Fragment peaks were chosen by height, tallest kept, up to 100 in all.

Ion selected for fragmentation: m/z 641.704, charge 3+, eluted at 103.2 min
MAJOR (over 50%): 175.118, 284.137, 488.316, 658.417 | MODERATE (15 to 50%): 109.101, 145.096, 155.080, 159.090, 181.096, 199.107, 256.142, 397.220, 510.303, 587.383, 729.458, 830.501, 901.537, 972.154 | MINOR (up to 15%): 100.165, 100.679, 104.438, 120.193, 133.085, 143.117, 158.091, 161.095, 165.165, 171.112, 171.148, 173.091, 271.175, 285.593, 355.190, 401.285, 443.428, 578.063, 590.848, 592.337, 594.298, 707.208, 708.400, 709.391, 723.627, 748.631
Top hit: GASPWLLPTVATAAVSLLR
How sure: 90%
PTMs: none; Molecular formula: C89H147N23O24; Intensity explained: 77%; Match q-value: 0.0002; Measured neutral mass: 1922.090 Da; Residues whose order the peaks leave open: G1-V10
Ions assigned:
175.118,y1
401.285,y3
488.316,y4
587.383,y5
658.417,y6
729.458,y7
830.501,y8
901.537,y9
158.091,y1-NH3
271.175,y2-NH3
590.848,y12-H2O++
594.298,b6-H2O
143.117,int VA-CO
145.096,int AT-CO
155.080,int AT-H2O
171.112,int VA
173.091,int AT
181.096,int PT-H2O
199.107,int PT
256.142,int PW-CO
284.137,int PW
397.220,int PWL
510.303,int PWLL
708.400,int PWLLPT
159.090,imm W

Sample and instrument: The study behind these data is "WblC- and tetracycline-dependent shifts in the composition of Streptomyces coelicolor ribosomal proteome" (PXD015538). Organism: Streptomyces coelicolor A3(2). Experimental condition: strain: A3(2); material: 70S ribosome fraction; genotype: wild type; treatment: untreated. Protease for the digest: trypsin. Precursors were fragmented using HCD; instrument: Q Exactive.